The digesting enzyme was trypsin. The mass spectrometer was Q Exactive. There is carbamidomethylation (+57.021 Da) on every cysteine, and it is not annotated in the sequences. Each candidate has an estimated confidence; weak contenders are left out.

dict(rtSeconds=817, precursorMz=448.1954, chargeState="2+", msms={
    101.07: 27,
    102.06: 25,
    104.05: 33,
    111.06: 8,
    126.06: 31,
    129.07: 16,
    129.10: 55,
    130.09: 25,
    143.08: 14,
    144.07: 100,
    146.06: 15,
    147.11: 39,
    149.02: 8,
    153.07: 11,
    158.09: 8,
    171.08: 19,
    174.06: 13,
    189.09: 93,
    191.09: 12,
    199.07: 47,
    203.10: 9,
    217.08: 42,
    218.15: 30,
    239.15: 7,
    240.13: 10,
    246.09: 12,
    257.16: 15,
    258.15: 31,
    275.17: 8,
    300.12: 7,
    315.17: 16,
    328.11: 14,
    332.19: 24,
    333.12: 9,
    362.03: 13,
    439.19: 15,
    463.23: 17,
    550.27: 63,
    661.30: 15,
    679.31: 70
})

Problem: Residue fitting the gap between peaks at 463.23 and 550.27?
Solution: The peaks are 87.04 apart, matching serine (S) with residue mass 87.03.

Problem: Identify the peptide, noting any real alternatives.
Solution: DTESMNAK
Chance of being right: 99%
Alternatives: nothing close

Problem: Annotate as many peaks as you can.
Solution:
147.11 y1
218.15 y2
332.19 y3
463.23 y4
550.27 y5
679.31 y6
217.08 b2
129.10 y1-H2O
130.09 y1-NH3
315.17 y3-NH3
661.30 y6-H2O
199.07 b2-H2O
328.11 b3-H2O
189.09 a2
439.19 prec-H2O++
246.09 internal-MN
333.12 internal-SMN
102.06 immonium E
104.05 immonium M

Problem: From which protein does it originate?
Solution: Protein disulfide-isomerase (pdi, A0A1S0S010), residues 165 to 172.

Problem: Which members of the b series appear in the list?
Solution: b2.

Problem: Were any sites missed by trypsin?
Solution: None.

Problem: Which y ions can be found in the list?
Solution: y1, y2, y3, y4, y5 and y6.